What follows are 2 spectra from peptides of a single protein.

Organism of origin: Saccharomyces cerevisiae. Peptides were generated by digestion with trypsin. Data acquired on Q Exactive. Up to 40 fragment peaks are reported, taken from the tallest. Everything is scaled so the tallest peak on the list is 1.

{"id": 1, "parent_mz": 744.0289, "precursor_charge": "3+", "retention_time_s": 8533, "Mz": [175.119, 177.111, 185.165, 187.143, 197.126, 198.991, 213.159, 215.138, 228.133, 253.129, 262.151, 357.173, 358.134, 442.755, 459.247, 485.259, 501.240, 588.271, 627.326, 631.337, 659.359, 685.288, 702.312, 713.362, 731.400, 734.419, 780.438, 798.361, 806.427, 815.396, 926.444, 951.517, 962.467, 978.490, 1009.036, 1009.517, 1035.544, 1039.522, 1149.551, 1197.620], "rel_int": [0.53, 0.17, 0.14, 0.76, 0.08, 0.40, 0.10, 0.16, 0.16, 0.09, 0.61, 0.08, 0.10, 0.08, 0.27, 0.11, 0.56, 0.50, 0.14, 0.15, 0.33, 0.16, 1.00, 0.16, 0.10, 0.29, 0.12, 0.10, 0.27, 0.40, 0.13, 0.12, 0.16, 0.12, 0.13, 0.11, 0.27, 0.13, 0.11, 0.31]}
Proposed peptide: VLNDQLENLNDFLNSPNDR, probability 0.99
Ions assigned: 175.12 [y1], 185.17 [a2], 213.16 [b2], 228.13 [int. LN], 357.17 [int. DQL], 358.13 [int. NDQ], 501.24 [y4], 588.27 [y5], 685.29 [y6-NH3], 702.31 [y6], 798.36 [y7-NH3], 815.40 [y7], 926.44 [b8], 962.47 [y8], 1039.52 [b9]

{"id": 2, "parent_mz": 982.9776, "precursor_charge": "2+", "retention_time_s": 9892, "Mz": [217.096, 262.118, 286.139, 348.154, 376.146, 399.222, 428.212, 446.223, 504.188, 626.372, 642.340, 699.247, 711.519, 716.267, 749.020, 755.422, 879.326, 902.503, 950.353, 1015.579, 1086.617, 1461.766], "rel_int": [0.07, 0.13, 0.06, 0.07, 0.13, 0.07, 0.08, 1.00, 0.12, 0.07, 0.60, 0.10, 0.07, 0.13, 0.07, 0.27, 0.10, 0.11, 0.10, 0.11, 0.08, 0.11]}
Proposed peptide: (pyro)-QMFNPDYALFLPVPSDK, probability 0.99
Ions assigned: 262.12 [int. FN], 376.15 [int. PDY], 428.21 [y4-H2O], 446.22 [y4], 504.19 [b4], 642.34 [y6], 699.25 [b6-NH3], 716.27 [b6], 755.42 [y7], 879.33 [b7], 902.50 [y8], 950.35 [b8], 1015.58 [y9], 1086.62 [y10], 1461.77 [y13]

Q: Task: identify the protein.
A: E3 ubiquitin-protein ligase TOM1 (TOM1, Q03280).